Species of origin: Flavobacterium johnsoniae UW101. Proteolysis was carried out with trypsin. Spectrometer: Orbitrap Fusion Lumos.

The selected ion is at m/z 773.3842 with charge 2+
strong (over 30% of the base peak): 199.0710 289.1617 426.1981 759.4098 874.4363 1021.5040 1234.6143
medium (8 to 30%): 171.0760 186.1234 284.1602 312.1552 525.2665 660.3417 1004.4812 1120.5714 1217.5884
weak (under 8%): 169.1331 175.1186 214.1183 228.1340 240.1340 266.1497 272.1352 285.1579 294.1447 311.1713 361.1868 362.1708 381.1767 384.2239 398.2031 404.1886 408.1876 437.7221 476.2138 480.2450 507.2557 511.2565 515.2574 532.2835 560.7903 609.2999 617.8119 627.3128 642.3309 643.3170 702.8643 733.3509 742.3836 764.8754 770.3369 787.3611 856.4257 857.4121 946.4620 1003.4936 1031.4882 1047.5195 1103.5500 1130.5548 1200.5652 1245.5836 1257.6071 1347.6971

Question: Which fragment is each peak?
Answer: a2 (171.0760); y1 (175.1186); int(NV-CO) (186.1234); b2 (199.0710); int(NV) (214.1183); int(IN) (228.1340); y2-NH3 (272.1352); a3 (284.1602); int(GIN) (285.1579); y2 (289.1617); b3-H2O (294.1447); b3 (312.1552); int(NVF) (361.1868); int(VFD) (362.1708); int(GINV) (384.2239); a4 (398.2031); y3 (404.1886); b4-H2O (408.1876); b4 (426.1981); y7++ (437.7221); int(NVFD) (476.2138); b5-H2O (507.2557); y8++ (511.2565); y4-NH3 (515.2574); b5 (525.2665); y4 (532.2835); y9++ (560.7903); y10-NH3++ (609.2999); y10++ (617.8119); y5-H2O (642.3309); y5-NH3 (643.3170); y5 (660.3417); y12++ (702.8643); y6-NH3 (742.3836); y6 (759.4098); prec-NH3++ (764.8754); b7-NH3 (770.3369); b7 (787.3611); y7-H2O (856.4257); y7-NH3 (857.4121); y7 (874.4363); y8-H2O (1003.4936); y8-NH3 (1004.4812); y8 (1021.5040); y9-NH3 (1103.5500); y9 (1120.5714); y10-NH3 (1217.5884); y10 (1234.6143); b11 (1257.6071); y11 (1347.6971)

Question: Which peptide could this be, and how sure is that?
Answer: [Delta:H(2)C(2)]-DGINVFDVQKDNR 90%